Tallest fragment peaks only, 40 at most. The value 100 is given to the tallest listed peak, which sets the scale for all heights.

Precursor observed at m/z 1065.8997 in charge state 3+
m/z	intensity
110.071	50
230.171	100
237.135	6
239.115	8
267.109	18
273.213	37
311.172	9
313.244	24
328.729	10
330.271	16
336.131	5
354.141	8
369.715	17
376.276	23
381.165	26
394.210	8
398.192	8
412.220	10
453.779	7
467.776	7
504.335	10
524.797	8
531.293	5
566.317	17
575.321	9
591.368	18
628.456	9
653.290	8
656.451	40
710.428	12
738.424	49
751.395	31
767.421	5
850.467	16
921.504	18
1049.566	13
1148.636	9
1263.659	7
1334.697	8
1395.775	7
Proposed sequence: (tmt)-C(triox)K(tmt)PVNTFVHESLADVQAVC(cam)SQK(tmt) (probable)
PTMs: a TMT 6/10/11-plex tag on the N-terminus, trioxidation on C1, a TMT 6/10/11-plex tag on K2, carbamidomethylation on C19 and a TMT 6/10/11-plex tag on K22
Elemental formula: C129[13C]12H230N33[15N]3O43S2
Precursor error: +3.1 ppm
Bond coverage: 16 of 21
Source protein: Ribonuclease pancreatic (RNASE1, P61823)
Measured neutral mass: 3194.677 Da
Order not fixed by the main ion series: P3-V4, F7-V8, H9-L12
Peak labels: {"110.071": "Imm-H", "230.171": "whole tag", "237.135": "int VH", "239.115": "int HE-CO", "267.109": "int HE", "311.172": "int PVN", "336.131": "int HES-H2O", "354.141": "int HES", "369.715": "b2++", "376.276": "y1", "381.165": "b1", "412.220": "int PVNT", "467.776": "b4++", "504.335": "y2", "524.797": "b5++", "566.317": "b6-H2O++", "575.321": "b6++", "591.368": "y3", "710.428": "a2", "738.424": "b2", "751.395": "y4", "850.467": "y5", "921.504": "y6", "1049.566": "y7", "1148.636": "y8", "1263.659": "y9", "1334.697": "y10", "1395.775": "b8"}

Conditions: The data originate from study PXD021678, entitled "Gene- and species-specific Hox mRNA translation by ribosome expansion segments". The sample originates from Mus musculus. Proteins were cut into peptides with trypsin. Measured on LTQ Orbitrap Elite (HCD).